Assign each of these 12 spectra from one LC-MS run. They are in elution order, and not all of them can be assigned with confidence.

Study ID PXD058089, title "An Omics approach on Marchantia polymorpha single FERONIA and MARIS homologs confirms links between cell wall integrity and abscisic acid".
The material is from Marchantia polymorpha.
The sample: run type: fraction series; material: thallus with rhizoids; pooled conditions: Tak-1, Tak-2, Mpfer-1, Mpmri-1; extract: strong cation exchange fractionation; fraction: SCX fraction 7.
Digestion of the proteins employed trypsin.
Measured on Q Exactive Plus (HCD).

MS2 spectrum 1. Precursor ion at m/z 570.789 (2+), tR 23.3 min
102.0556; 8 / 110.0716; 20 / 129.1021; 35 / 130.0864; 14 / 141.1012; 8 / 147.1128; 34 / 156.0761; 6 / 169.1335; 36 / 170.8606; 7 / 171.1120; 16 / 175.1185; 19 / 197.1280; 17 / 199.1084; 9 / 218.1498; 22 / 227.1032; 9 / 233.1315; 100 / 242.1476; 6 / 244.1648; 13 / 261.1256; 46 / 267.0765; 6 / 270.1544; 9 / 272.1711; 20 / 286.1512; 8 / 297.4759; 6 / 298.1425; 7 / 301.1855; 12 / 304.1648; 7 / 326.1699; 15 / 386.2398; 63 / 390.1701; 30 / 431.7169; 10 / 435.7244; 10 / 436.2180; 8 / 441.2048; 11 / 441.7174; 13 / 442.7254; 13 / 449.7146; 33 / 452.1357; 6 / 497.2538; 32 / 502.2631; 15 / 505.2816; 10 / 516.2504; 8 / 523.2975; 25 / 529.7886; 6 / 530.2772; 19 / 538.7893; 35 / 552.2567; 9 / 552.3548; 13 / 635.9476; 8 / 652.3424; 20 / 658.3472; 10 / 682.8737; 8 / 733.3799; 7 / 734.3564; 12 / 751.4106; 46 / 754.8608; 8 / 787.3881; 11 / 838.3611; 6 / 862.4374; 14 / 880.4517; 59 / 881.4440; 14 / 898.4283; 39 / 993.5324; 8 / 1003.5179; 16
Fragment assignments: y1 +K at 147.1128, y2 +A at 218.1498, y4 +PA at 386.2398, y5 +H at 523.2975, y6 +E at 652.3424, y7 +V at 751.4106, y8 +E at 880.4517, y9 +L at 993.5324, b2 +M(ox)L at 261.1256, b3 +E at 390.1701, y1-H2O at 129.1021, y1-NH3 at 130.0864, y8-H2O at 862.4374, b2-CH4SO at 197.1280, b3-CH4SO at 326.1699, a2 at 233.1315, parent-CH4SO++ at 538.7893, immonium E at 102.0556, immonium H at 110.0716
Candidate: M(ox)LEVEHPAAK
Probability correct: 0.99

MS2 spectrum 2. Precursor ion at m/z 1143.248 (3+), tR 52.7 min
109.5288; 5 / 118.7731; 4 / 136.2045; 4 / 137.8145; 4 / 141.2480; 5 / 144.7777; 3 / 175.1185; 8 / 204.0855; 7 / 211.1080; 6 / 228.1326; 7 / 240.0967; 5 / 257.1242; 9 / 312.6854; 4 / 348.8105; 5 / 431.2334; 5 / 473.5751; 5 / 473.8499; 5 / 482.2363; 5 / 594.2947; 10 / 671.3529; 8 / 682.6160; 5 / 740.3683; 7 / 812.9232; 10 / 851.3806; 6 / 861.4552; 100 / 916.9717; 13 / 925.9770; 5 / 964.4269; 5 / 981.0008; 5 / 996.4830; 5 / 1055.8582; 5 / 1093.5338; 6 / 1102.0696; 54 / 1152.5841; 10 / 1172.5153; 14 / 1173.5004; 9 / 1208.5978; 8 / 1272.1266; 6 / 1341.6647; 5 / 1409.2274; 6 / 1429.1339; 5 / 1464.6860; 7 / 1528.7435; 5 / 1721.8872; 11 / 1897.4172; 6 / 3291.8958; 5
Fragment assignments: y1 +R at 175.1185, y3 +QQ at 431.2334, y4 +Y at 594.2947, y10++ at 671.3529, y13++ +PSV at 812.9232, y14 +P at 1721.8872, y14++ at 861.4552, y18++ at 1102.0696, y19++ +T at 1152.5841, b2 +VQ at 228.1326, b6 at 740.3683, b8 +QQ at 996.4830, y15-NH3++ at 916.9717, y16-NH3++ at 981.0008, y21-NH3++ at 1272.1266, b2-NH3 at 211.1080, int. QQ at 257.1242, int. PQQQ at 482.2363
Candidate: VQQQQQQQQTPQQQPPSVHQQQLIYQQR
Probability correct: 0.90

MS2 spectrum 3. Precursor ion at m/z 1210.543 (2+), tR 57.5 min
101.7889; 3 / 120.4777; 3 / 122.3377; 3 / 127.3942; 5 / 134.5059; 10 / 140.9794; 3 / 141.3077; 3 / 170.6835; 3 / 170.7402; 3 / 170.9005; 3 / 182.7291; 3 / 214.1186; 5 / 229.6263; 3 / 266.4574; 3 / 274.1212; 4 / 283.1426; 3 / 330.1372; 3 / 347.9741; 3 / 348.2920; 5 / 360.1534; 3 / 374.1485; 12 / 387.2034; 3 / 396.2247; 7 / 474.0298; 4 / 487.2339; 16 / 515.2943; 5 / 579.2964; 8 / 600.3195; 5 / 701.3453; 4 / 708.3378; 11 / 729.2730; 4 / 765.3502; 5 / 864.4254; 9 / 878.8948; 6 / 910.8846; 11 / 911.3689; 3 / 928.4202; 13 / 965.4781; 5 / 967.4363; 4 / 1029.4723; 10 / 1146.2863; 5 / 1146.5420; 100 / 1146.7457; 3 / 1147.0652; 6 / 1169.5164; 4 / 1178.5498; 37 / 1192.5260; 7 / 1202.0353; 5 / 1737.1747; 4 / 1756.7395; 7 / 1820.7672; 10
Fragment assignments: y6 at 729.2730, y18 at 1820.7672, y18++ at 910.8846, y19++ +I at 967.4363, b2 +NV at 214.1186, b3 +C(cam) at 374.1485, b4 +I at 487.2339, b5 +I at 600.3195, y18-CH4SO++ at 878.8948, parent-CH4SO++ at 1178.5498, parent-NH3++ at 1202.0353
Candidate: NVC(cam)IIPTSAHGTNPASAAM(ox)C(cam)GM(ox)K
Probability correct: 0.60

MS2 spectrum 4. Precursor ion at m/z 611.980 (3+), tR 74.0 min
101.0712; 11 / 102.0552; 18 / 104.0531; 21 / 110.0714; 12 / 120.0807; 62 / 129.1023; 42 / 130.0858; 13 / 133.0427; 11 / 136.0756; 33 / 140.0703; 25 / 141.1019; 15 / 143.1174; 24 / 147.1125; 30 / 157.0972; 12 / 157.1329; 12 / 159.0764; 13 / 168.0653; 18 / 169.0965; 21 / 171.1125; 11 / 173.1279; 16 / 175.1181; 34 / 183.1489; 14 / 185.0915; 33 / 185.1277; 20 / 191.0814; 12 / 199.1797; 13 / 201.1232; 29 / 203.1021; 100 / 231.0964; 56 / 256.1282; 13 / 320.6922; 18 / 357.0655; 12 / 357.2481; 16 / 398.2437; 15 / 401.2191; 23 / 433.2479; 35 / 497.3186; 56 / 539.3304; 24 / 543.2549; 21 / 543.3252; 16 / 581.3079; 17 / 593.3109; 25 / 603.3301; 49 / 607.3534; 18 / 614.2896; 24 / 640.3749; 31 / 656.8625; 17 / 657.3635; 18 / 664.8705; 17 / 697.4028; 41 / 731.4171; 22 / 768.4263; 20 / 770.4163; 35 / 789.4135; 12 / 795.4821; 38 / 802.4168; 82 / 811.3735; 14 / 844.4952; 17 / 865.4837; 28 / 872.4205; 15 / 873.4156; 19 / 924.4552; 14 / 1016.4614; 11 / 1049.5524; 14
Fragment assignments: y1 +R at 175.1181, y5 at 603.3301, y6 +K at 731.4171, y7 +L at 844.4952, y11++ at 607.3534, y12++ +D at 664.8705, y15++ +GSM at 802.4168, b2 +TE at 231.0964, y5-CH4SO at 539.3304, y15-CH4SO++ at 770.4163, a2 at 203.1021, immonium E at 102.0552, immonium M at 104.0531
Candidate: TEGSMDAANLLKPM(ox)LAR
Probability correct: 0.90

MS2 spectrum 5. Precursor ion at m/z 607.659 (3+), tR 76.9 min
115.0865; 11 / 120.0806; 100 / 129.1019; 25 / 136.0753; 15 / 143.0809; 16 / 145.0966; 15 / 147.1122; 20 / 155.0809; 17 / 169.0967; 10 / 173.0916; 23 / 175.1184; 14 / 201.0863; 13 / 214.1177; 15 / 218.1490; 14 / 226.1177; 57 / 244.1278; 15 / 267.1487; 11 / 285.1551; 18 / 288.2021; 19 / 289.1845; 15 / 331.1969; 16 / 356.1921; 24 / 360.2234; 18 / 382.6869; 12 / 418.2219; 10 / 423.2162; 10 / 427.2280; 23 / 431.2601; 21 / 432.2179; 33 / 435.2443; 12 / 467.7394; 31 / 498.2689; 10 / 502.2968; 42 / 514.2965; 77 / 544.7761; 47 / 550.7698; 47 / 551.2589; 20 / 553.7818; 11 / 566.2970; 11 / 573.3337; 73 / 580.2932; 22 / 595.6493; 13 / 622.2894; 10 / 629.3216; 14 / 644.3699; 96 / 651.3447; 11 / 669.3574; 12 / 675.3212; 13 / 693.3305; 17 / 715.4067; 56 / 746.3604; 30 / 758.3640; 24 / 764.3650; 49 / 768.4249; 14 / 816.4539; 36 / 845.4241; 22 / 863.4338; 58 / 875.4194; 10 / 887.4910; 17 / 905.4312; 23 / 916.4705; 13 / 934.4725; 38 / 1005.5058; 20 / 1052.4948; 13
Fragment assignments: y1 +K at 147.1122, y2 +A at 218.1490, y3 +A at 289.1845, y3++ at 145.0966, y4 +A at 360.2234, y5 +A at 431.2601, y6 +A at 502.2968, y7 +A at 573.3337, y8 +A at 644.3699, y9 +A at 715.4067, y10 +T at 816.4539, y11 +A at 887.4910, b2 +EA at 201.0863, b6 at 551.2589, b7 +A at 622.2894, b8 +A at 693.3305, b9 +A at 764.3650, b9++ at 382.6869, b10 +V at 863.4338, b10++ at 432.2179, b11 +A at 934.4725, b11++ at 467.7394, b12 +A at 1005.5058, b13++ +T at 553.7818, y1-H2O at 129.1019, y11-H2O++ at 435.2443, b8-H2O at 675.3212, b9-H2O at 746.3604, b10-H2O at 845.4241, b10-H2O++ at 423.2162, b13-H2O++ at 544.7761, b14-H2O++ at 580.2932, a2 at 173.0916, a3 at 244.1278, int. AA-CO at 115.0865, int. AA at 143.0809, int. AAA at 214.1177, int. AAAA at 285.1551
Candidate: EAAAAHAAAVAATAAAAAAAAK
Probability correct: 0.99

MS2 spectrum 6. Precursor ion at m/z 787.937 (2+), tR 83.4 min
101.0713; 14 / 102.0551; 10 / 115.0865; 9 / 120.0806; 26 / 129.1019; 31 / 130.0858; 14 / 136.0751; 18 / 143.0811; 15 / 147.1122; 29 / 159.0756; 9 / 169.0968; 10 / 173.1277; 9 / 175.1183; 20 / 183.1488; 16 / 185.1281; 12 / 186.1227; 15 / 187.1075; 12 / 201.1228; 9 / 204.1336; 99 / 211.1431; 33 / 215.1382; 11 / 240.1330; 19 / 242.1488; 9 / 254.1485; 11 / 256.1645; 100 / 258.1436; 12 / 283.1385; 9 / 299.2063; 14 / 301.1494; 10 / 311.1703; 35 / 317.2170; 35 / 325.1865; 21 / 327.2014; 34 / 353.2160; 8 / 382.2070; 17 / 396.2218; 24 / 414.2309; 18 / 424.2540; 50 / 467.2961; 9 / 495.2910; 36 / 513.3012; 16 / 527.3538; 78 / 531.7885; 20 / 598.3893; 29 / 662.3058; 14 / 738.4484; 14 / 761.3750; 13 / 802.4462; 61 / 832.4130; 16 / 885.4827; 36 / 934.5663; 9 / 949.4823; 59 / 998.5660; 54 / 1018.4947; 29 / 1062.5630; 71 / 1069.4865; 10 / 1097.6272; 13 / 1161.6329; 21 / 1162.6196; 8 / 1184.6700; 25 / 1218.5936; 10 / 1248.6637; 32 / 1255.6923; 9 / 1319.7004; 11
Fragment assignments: y1 +K at 147.1122, y2 +G at 204.1336, y3 +L at 317.2170, y5 +PL at 527.3538, y6 +A at 598.3893, y8 +GM(ox) at 802.4462, y9 +M(ox) at 949.4823, y10 +I at 1062.5630, y10++ at 531.7885, y11 +V at 1161.6329, y12 +S at 1248.6637, y13 +A at 1319.7004, b2 +AA at 143.0811, b3 +L at 256.1645, b4 +A at 327.2014, b5 +S at 414.2309, b6 +V at 513.3012, y1-H2O at 129.1019, y1-NH3 at 130.0858, y2-H2O at 186.1227, y2-NH3 at 187.1075, y3-H2O at 299.2063, y8-CH4SO at 738.4484, y9-CH4SO at 885.4827, y10-CH4SO at 998.5660, y11-CH4SO at 1097.6272, y12-CH4SO at 1184.6700, b5-H2O at 396.2218, b6-H2O at 495.2910, a2 at 115.0865, int. AS at 159.0756, int. AP at 169.0968, int. PL-CO at 183.1488, int. AL at 185.1281, int. PL at 211.1431, int. ASV-H2O at 240.1330, int. ASV at 258.1436
Candidate: AALASVIM(ox)GM(ox)APLLGK
Probability correct: 0.99

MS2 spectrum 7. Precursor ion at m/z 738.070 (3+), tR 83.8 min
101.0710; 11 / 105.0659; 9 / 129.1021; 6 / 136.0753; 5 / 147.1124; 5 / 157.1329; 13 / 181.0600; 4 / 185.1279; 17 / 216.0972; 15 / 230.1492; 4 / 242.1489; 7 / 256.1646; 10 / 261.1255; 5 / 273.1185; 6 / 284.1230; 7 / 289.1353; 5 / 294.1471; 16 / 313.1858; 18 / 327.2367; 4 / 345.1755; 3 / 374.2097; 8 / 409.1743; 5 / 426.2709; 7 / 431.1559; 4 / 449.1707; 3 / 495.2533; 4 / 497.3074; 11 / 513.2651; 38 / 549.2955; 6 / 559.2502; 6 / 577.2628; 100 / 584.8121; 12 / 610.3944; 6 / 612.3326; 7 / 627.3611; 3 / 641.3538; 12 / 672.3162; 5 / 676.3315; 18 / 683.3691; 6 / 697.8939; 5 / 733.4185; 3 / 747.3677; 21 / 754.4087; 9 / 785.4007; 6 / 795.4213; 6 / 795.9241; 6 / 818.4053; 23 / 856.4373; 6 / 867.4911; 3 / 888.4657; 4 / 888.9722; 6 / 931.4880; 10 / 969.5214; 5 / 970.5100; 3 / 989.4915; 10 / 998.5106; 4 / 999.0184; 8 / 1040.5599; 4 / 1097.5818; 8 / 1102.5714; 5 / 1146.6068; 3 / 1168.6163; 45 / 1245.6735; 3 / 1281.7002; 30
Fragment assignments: y1 +K at 147.1124, y2 +M(ox) at 294.1471, y3 +D at 409.1743, y5 +PA at 577.2628, y5++ at 289.1353, y6 +V at 676.3315, y7 +A at 747.3677, y8 +A at 818.4053, y9 +L at 931.4880, b2 +AL at 185.1279, b3 +Q at 313.1858, b4 +L at 426.2709, b5 +A at 497.3074, b6 +L at 610.3944, b10 at 1097.5818, b10++ at 549.2955, b11 +A at 1168.6163, b11++ at 584.8121, b12 +I at 1281.7002, b12++ at 641.3538, b13++ +L at 697.8939, b14++ +A at 733.4185, y1-H2O at 129.1021, y2-CH4SO at 230.1492, y3-CH4SO at 345.1755, y5-CH4SO at 513.2651, y5-H2O at 559.2502, y6-CH4SO at 612.3326, y7-CH4SO at 683.3691, y8-CH4SO at 754.4087, y9-CH4SO at 867.4911, a2 at 157.1329, int. LQ at 242.1489, int. LAA at 256.1646, int. PAD at 284.1230, int. PADM(ox) at 431.1559, immonium Q at 101.0710
Candidate: ALQLALEDKDAILAAVPADM(ox)K
Probability correct: 0.99

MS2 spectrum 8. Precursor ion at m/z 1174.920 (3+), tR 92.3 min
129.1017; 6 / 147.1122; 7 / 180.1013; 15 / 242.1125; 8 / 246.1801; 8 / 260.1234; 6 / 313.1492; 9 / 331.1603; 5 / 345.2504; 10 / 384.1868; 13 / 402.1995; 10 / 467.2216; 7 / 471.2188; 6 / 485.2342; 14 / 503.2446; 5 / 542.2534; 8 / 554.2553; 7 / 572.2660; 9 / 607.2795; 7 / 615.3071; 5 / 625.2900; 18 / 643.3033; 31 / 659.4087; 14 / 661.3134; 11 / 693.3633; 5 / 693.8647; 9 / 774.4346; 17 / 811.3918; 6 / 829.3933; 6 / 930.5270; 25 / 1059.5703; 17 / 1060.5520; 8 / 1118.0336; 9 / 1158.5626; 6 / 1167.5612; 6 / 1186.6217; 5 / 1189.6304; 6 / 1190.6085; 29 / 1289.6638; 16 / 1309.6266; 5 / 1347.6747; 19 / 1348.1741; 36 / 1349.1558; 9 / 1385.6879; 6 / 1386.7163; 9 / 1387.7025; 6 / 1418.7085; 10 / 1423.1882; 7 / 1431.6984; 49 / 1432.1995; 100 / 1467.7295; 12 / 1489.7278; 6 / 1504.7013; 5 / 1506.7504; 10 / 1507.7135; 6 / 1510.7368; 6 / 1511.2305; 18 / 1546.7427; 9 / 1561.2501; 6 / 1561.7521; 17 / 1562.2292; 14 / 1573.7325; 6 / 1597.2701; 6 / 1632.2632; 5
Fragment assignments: y1 +K at 147.1122, y2 +V at 246.1801, y3 +V at 345.2504, y7 at 659.4087, y8 +D at 774.4346, y10 +GV at 930.5270, y11 +E at 1059.5703, y12 +M at 1190.6085, y13 +V at 1289.6638, y14 +E at 1418.7085, y15 +A at 1489.7278, y26++ at 1347.6747, y28++ +PA at 1431.6984, y30++ +SA at 1510.7368, y31++ +T at 1561.2501, b3 +TGT at 260.1234, b4 +A at 331.1603, b5 +A at 402.1995, b6 +T at 503.2446, b8 +SA at 661.3134, b10 +PA at 829.3933, b16 at 1506.7504, b31++ at 1504.7013, y1-H2O at 129.1017, y28-NH3++ at 1423.1882, b3-H2O at 242.1125, b4-H2O at 313.1492, b5-H2O at 384.1868, b6-H2O at 485.2342, b7-H2O at 572.2660, b8-H2O at 643.3033, b10-H2O at 811.3918, b15-H2O at 1387.7025, b24-NH3++ at 1158.5626, y26++ iso1 at 1348.1741, y28++ iso1 at 1432.1995, y30++ iso1 at 1511.2305, y31++ iso1 at 1561.7521
Candidate: TGTAATSAPAPPREPTPLEMGAEVMEGVDSGAVVVK
Probability correct: 0.99

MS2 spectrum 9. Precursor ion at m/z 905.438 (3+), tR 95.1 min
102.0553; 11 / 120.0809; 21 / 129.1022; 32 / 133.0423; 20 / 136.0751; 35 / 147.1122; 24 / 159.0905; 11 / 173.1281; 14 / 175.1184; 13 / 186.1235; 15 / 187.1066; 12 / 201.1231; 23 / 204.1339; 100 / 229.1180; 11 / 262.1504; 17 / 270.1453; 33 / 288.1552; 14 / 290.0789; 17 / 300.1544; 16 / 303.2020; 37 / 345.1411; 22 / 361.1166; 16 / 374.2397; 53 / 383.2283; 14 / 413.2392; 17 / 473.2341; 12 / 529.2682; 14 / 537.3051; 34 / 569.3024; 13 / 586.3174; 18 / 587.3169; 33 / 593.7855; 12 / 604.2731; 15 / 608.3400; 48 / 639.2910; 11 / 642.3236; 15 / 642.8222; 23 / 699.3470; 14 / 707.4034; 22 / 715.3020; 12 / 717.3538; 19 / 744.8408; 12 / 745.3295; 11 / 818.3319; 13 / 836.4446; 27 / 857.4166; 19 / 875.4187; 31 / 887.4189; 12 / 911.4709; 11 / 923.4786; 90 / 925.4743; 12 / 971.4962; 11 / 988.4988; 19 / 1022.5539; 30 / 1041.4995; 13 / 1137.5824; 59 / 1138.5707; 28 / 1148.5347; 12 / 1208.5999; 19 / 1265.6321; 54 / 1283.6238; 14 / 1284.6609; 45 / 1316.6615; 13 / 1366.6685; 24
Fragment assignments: y1 +K at 147.1122, y2 +G at 204.1339, y3 +V at 303.2020, y4 +A at 374.2397, y5 +Y at 537.3051, y6 +A at 608.3400, y7 +V at 707.4034, y8 +E at 836.4446, y9 +S at 923.4786, y10 +V at 1022.5539, y11 +D at 1137.5824, y11++ at 569.3024, y12 +A at 1208.5999, y13 +G at 1265.6321, y14 +T at 1366.6685, b2 +IS at 201.1231, b3 +S at 288.1552, b6 +INA at 586.3174, b7 +M at 717.3538, b9 +SA at 875.4187, b10 +L at 988.4988, b11 +C(cam) at 1148.5347, y1-H2O at 129.1022, y2-H2O at 186.1235, y2-NH3 at 187.1066, b3-H2O at 270.1453, b4-H2O at 383.2283, b7-H2O at 699.3470, b9-H2O at 857.4166, b10-NH3 at 971.4962, a2 at 173.1281, int. EV at 229.1180, int. C(cam)E at 290.0789, int. EVA at 300.1544, int. TGAD at 345.1411, int. C(cam)EA at 361.1166, immonium E at 102.0553, immonium C(cam) at 133.0423, immonium Y at 136.0751
Candidate: ISSINAMSALC(cam)EATGADVSEVAYAVGK
Probability correct: 0.99

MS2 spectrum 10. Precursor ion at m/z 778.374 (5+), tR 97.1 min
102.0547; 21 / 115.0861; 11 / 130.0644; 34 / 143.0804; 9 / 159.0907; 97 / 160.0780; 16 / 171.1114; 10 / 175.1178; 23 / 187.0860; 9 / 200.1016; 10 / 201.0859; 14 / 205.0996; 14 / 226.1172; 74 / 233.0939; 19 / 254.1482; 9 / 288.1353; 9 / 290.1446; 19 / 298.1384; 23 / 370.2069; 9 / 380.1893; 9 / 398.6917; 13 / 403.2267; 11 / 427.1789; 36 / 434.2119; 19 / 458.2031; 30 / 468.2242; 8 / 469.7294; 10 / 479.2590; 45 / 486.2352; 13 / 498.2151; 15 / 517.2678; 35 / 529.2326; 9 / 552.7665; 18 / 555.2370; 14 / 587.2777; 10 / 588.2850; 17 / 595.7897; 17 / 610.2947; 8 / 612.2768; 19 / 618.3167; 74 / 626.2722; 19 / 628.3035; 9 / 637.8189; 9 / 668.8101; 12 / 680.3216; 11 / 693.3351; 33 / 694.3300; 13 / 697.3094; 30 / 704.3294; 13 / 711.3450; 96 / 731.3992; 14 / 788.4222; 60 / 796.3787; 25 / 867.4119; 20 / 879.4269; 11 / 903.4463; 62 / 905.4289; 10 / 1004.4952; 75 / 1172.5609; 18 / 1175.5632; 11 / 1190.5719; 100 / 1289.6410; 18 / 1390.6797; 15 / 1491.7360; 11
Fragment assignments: y1 +R at 175.1178, y2 +D at 290.1446, y3 +L at 403.2267, y4 +N at 517.2678, y5 +T at 618.3167, y6 +L at 731.3992, y7 +G at 788.4222, y8 +D at 903.4463, y9 +T at 1004.4952, y10 +W at 1190.5719, y10++ at 595.7897, y11 +V at 1289.6410, y12 +T at 1390.6797, y13 +T at 1491.7360, b2 +MT at 233.0939, b4 +PQ at 458.2031, b6 +PG at 612.2768, b7 +V at 711.3450, b9 +PA at 879.4269, y10-H2O at 1172.5609, y10-NH3++ at 587.2777, b7-H2O at 693.3351, a2 at 205.0996, int. AA-CO at 115.0861, int. AA at 143.0804, int. AV at 171.1114, int. AGA at 200.1016, int. AE at 201.0859, int. PQ at 226.1172, int. PGV at 254.1482, int. PAE at 298.1384, int. PQPG at 380.1893, int. PAEE at 427.1789, int. PQPGV at 479.2590, int. PAEEA at 498.2151, int. PAEEAG at 555.2370, immonium E at 102.0547, immonium W at 159.0907
Candidate: MTPQPGVPAEEAGAAVAAESSTGTWTTVWTDGLTNLDR
Probability correct: 0.90

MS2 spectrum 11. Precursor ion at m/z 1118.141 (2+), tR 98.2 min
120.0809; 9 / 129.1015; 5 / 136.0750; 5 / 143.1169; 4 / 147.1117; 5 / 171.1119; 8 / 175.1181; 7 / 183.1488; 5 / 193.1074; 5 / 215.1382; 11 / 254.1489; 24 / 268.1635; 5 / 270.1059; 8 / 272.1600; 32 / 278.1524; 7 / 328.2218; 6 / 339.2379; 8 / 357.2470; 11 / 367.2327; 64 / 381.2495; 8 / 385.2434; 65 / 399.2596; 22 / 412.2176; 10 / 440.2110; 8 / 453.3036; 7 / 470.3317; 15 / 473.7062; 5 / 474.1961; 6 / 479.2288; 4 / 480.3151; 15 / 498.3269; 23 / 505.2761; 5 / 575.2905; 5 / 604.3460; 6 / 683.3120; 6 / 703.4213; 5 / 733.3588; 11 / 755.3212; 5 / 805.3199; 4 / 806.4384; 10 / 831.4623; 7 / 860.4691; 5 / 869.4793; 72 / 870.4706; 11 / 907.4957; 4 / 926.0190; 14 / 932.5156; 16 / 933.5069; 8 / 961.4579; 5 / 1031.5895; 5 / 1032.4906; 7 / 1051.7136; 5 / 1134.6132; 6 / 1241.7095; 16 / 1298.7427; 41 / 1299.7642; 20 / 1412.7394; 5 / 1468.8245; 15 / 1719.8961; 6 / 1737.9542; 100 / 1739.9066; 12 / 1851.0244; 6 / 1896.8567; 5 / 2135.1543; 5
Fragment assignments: y1 +K at 147.1117, y2 +M at 278.1524, y4 +QV at 505.2761, y5 +V at 604.3460, y6 +V at 703.4213, y8 +GA at 831.4623, y9 +T at 932.5156, y10 +V at 1031.5895, y12 +PL at 1241.7095, y13 +G at 1298.7427, y18 at 1737.9542, y18++ at 869.4793, y19 +L at 1851.0244, y19++ at 926.0190, b2 +AV at 171.1119, b3 +T at 272.1600, b4 +L at 385.2434, b5 +L at 498.3269, y1-H2O at 129.1015, y18-H2O++ at 860.4691, b3-H2O at 254.1489, b4-H2O at 367.2327, b5-H2O at 480.3151, b9-H2O at 806.4384, a2 at 143.1169, a4 at 357.2470, a5 at 470.3317, int. TL at 215.1382, int. LPG at 268.1635, int. PGD at 270.1059, int. TLL at 328.2218, int. LLPG at 381.2495, int. PGDGI at 440.2110
Candidate: AVTLLPGDGIGPLVTGAVVQVMK
Probability correct: 0.99

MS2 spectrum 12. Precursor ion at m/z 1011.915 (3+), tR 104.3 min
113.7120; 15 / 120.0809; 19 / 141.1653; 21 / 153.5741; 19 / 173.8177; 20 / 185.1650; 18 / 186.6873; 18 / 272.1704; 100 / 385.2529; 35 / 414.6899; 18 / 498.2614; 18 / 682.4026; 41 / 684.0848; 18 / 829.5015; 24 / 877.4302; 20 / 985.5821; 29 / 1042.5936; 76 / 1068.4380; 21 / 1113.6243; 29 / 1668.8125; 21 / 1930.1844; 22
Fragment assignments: y2 +PR at 272.1704, y3 +I at 385.2529, y7 at 829.5015, y9 +GV at 985.5821, y10 +G at 1042.5936, y11 +A at 1113.6243, b6 at 682.4026
Candidate: VQDLLLLDVTPLSLGLETAGGVMTVLIPR
Probability correct: 0.90